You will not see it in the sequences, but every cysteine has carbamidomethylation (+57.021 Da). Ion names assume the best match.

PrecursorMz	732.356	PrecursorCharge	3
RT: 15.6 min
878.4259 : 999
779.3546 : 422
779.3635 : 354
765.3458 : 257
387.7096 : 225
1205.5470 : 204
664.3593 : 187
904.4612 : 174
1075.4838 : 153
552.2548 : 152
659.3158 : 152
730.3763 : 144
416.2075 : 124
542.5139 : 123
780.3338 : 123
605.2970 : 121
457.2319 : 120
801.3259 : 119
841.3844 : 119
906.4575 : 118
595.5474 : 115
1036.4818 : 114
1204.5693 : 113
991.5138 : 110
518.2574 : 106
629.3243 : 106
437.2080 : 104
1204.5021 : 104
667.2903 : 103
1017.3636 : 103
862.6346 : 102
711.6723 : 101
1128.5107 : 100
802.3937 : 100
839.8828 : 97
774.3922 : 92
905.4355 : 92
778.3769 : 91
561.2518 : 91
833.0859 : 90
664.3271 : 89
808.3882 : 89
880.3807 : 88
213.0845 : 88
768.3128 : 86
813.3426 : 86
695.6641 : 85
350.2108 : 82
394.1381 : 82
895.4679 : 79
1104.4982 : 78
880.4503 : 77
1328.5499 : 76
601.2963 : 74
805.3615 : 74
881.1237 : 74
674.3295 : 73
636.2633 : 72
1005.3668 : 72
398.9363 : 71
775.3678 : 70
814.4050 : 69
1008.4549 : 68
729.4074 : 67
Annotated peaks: 437.2080 b4, 518.2574 internal EQFI, 659.3158 y12^2, 664.3271 b6, 779.3635 b7, 814.4050 y7-18, 878.4259 b8, 991.5138 b9, 1075.4838 y10
Leading candidate: LGEHNIDVLEGGEQFID[Dehydrated]AEK 20%; else LGEHNIDVLEGGEQFIDAE[Dehydrated]K 10%
Same sequence; the site is what is uncertain.
Neutral mass: 2194.046 Da

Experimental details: Sample species: Mus musculus. Sample conditions: material: zona pellucida from MII oocytes. Enzymatic digestion was performed using trypsin.